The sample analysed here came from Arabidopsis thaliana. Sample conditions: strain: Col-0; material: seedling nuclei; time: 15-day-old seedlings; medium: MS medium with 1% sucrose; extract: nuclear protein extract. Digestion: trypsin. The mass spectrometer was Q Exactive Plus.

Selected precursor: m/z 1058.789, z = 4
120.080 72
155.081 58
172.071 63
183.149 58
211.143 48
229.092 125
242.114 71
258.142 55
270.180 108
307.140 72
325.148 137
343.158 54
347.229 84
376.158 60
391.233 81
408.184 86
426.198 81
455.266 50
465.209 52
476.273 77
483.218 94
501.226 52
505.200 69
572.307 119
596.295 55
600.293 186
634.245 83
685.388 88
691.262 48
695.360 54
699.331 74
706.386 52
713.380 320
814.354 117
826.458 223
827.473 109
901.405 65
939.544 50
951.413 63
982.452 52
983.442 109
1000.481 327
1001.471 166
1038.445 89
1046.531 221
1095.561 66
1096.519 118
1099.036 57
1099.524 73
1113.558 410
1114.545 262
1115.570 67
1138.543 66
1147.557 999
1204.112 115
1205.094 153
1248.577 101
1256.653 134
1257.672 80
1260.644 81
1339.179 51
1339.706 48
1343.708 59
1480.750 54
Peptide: NGGFEEGPLVLPGSTTGVLIPPFIEDDHSPLPGWMVESLK
Probability: 0.99
PTMs: none | Formula: C194H295N45O59S | Calculated monoisotopic mass: 4231.1187 Da | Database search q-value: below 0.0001 | Order not shown by the fragments: N1-G2, P8-L9, P12-V18, P22-D27, P30-L31, P32-W34, M35-V36, S38-K40
Labelled peaks: 347.229 y3 | 476.273 y4 | 706.386 y6 | 1046.531 y9 | 1256.653 y11 | 1343.708 y12 | 1480.750 y13 | 1099.036 y19 2+ | 1147.557 y20 2+ | 1204.112 y21 2+ | 1260.644 y22 2+ | 172.071 b2 | 229.092 b3 | 376.158 b4 | 505.200 b5 | 634.245 b6 | 691.262 b7 | 901.405 b9 | 1000.481 b10 | 1113.558 b11 | 1138.543 y20-H2O 2+ | 982.452 b10-H2O | 983.442 b10-NH3 | 1095.561 b11-H2O | 1096.519 b11-NH3 | 155.081 internal-GP | 183.149 internal-PL-CO | 211.143 internal-PL | 242.114 internal-PGS | 270.180 internal-GVL | 343.158 internal-PGST | 455.266 internal-IPPF | 501.226 internal-PGSTTG | 699.331 internal-PPFIED | 120.080 F immonium